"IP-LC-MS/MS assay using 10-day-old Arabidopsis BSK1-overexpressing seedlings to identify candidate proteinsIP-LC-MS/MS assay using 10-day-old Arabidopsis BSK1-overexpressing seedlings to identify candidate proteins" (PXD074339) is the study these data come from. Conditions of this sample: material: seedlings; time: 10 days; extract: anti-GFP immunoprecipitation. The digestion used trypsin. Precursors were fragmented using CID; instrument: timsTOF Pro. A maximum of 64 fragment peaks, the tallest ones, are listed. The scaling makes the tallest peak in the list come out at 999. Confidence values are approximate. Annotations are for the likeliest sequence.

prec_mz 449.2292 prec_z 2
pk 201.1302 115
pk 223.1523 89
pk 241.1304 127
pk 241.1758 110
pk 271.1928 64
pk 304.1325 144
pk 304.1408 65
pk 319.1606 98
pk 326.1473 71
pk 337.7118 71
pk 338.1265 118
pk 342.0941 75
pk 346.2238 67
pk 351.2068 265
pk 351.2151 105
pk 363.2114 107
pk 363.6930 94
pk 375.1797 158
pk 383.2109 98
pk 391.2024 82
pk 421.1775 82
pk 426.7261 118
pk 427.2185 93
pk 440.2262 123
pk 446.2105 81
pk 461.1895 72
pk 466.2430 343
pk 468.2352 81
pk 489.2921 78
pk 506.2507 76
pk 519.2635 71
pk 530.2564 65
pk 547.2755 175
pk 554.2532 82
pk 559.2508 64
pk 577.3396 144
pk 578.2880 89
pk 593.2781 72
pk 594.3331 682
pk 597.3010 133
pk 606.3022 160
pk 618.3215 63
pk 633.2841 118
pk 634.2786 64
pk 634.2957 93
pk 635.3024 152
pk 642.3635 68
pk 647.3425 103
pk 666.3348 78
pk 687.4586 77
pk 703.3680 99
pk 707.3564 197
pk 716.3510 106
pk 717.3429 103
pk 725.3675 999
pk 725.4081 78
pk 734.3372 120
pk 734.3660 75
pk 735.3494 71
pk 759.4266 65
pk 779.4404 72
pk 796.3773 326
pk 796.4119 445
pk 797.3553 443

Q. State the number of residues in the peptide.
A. Its length is 8 residues.

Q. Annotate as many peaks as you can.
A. 304.13 -> b3; 351.21 -> y3; 391.20 -> internal KDF; 440.23 -> precursor-H2O^2+; 446.21 -> internal AMKD; 466.24 -> y4; 594.33 -> y5; 707.36 -> y6-H2O; 725.37 -> y6; 734.34 -> b7-NH3; 796.41 -> y7

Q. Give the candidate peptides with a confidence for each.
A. TAMKDFGK 95%

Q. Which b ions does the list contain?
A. b3.

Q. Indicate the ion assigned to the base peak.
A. At m/z 725.3675: y6, corresponding to the last 6 residues (MKDFGK), charge 1+.

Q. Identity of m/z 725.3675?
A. That's y6 at m/z 725.3675, in other words the last 6 residues (MKDFGK), charge 1+.

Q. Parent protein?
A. 1-aminocyclopropane-1-carboxylate oxidase 2 (ACO2, Q41931), residues 115 to 122; the same sequence is also encoded elsewhere (other genes: 2).